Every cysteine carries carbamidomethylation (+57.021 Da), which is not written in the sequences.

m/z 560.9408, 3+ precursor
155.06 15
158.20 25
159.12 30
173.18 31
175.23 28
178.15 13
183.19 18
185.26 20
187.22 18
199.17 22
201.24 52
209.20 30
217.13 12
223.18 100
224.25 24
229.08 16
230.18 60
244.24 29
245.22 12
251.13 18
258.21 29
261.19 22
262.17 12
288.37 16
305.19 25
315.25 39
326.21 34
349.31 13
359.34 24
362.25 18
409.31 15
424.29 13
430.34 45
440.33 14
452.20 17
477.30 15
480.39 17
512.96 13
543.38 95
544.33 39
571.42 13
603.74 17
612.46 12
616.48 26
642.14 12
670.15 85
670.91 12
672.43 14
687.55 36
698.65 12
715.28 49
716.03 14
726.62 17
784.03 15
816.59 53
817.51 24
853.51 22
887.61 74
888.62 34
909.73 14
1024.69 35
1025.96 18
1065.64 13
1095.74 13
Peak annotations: 175.23: y1, 288.37: y2, 359.34: y3, 430.34: y4, 616.48: y5, 687.55: y6, 816.59: y7, 887.61: y8, 1024.69: y9, 512.96: y9(2+), 1095.74: y10, 612.46: y11(2+), 670.15: y12(2+), 726.62: y13(2+), 784.03: y14(2+), 230.18: b3, 1065.64: b11, 158.20: y1-NH3, 440.33: b5-H2O, 424.29: b9-H2O(2+), 315.25: a4, 159.12: immonium W, 817.51: y7 13C, 888.62: y8 13C
Leading candidate: GGDIDQAHAEAWAALR
ID confidence: almost certain, 99%
Modifications: none | Calculated mass: 1679.8016 Da | Protein: Ribosomal protein S2-related protein (DR_2241, Q9RS86) | Location: 268-283 | Taxon: Deinococcus radiodurans

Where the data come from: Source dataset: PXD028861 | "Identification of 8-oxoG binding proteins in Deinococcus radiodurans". Derived from Deinococcus radiodurans R1 = ATCC 13939 = DSM 20539. Recorded for this sample: strain: R1 (ATCC 13939); material: whole-cell lysate; genotype: wild type; treatment: 8-oxoG-modified RNA bait; medium: TGY; time: harvested at OD600 0.8; extract: RNA affinity pull-down eluate. Digestion of the proteins employed trypsin. Spectra were acquired by HCD fragmentation. MS2 resolution: low (0.5 m/z tolerance).